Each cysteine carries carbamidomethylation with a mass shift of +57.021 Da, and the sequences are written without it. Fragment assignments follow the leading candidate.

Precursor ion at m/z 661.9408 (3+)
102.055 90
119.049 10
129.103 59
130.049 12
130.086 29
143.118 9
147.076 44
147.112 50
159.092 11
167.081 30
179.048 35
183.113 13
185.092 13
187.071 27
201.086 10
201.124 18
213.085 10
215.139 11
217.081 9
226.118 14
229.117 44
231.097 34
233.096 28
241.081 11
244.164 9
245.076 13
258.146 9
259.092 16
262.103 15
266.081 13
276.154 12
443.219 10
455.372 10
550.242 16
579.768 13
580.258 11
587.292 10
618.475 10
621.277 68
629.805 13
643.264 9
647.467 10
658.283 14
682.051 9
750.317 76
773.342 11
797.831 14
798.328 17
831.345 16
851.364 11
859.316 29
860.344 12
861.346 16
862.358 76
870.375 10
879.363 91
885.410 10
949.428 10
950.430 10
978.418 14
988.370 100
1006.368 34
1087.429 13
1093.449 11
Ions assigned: {"y1 +C": 179.048, "y2 +S": 266.081, "y4 +RQ": 550.242, "y5 +A": 621.277, "y6 +E": 750.317, "y7 +E": 879.363, "y8 +V": 978.418, "y13++": 797.831, "y14++ +E": 862.358, "b8": 1006.368, "y7-H2O": 861.346, "b7-H2O": 859.316, "b8-H2O": 988.370, "b9-H2O": 1087.429, "b14-NH3++": 851.364, "a1": 102.055, "a2": 233.096, "internal-EA": 201.086, "internal-EV-CO": 201.124, "internal-ES": 217.081, "internal-EV": 229.117, "internal-EE-CO": 231.097, "internal-EE-H2O": 241.081, "internal-DE": 245.076, "internal-EE": 259.092, "y13++ isotope": 798.328}
ID: EMESRDEEVEEARQSC
Est. probability: 99%
Also possible: none
Molecular formula: C75H122N24O35S2; Calculated monoisotopic mass: 1982.7946 Da; Source protein: Unconventional myosin-XVIIIa (MYO18A, Q92614); Precursor neutral mass: 1982.801 Da; Stretches of unproven order: E1-M2, S4-E8, R13-Q14

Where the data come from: The sample material stems from Homo sapiens. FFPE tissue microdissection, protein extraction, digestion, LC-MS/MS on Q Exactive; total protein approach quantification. Sample details: material: colorectal tissue, microdissected cells (FFPE); clinical group: adenoma. Fragmentation | HCD.